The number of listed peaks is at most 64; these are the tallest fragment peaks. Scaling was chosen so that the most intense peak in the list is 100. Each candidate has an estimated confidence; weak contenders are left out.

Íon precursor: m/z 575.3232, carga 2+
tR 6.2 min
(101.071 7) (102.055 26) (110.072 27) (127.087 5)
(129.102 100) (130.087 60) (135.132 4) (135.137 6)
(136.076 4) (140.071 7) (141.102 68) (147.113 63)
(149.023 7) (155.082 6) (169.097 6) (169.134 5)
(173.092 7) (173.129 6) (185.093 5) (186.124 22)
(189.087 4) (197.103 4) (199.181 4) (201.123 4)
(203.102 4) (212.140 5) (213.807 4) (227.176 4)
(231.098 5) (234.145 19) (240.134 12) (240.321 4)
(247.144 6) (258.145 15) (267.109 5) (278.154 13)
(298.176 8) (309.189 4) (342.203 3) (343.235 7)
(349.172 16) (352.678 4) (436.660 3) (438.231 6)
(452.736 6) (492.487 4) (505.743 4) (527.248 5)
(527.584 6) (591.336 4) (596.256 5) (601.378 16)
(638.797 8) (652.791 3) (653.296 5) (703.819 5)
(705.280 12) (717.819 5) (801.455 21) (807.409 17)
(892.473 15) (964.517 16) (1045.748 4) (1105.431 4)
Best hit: ISPRHSEPVK (confidence 95%)
Elemental formula: C50H84N16O15; Intensity explained: 43%; Bonds covered: 6 of 9; Species: Mus musculus
Matched peaks:
mz,ion
129.102,y1-H2O
147.113,y1
130.087,y1-NH3
110.072,Imm-H
102.055,Imm-E
807.409,b7
298.176,b3
343.235,y3
173.129,a2
452.736,b8++
201.123,b2
591.336,b5

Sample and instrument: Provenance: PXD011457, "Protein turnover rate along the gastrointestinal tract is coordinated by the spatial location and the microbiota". Species of origin: Mus musculus. Sample details: treatment: germ-free. Digestion: trypsin. Fragmentation used: HCD.